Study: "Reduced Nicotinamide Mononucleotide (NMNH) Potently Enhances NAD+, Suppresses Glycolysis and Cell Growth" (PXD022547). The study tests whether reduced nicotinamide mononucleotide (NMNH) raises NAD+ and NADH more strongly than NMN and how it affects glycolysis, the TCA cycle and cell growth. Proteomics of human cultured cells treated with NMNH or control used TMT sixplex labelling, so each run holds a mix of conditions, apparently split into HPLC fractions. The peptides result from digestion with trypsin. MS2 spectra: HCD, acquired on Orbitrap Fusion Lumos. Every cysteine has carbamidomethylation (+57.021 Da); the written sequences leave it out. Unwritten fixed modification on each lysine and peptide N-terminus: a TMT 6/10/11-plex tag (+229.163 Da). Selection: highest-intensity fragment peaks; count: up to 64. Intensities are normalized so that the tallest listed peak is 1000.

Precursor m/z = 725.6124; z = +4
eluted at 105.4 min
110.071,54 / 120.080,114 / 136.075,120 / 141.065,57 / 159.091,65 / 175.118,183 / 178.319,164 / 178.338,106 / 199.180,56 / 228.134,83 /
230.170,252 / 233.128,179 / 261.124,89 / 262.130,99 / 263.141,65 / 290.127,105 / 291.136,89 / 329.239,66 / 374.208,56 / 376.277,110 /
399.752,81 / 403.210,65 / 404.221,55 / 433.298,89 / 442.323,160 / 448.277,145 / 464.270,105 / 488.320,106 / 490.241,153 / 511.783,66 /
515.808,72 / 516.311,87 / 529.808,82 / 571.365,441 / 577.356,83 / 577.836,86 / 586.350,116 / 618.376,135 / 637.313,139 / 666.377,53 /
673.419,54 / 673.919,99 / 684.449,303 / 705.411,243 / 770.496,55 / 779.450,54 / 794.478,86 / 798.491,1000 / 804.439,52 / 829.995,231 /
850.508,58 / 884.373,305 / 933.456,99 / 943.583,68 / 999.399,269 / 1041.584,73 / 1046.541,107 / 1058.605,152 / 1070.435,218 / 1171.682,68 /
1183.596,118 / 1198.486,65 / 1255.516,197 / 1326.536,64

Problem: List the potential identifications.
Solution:
#1 VIEINPYLLGTMAGGAADCSFWER - 0.99

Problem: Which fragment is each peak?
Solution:
* 798.491 = b5
* 571.365 = b3
* 884.373 = y6
* 684.449 = b4
* 999.399 = y7
* 230.170 = cleaved tag
* 1070.435 = y8
* 1255.516 = y11
* 175.118 = y1
* 233.128 = internal PY-CO
* 442.323 = b2
* 490.241 = y3
* 1058.605 = b7
* 637.313 = y4
* 136.075 = immonium Y
* 120.080 = immonium F
* 261.124 = internal PY
* 228.134 = internal IN
* 1041.584 = b7-NH3
* 1171.682 = b8
* 329.239 = b1
* 1198.486 = y10
* 159.091 = immonium W
* 374.208 = internal PYL
* 770.496 = a5

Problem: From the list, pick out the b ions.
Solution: b1, b2, b3, b4, b5, b7 and b8.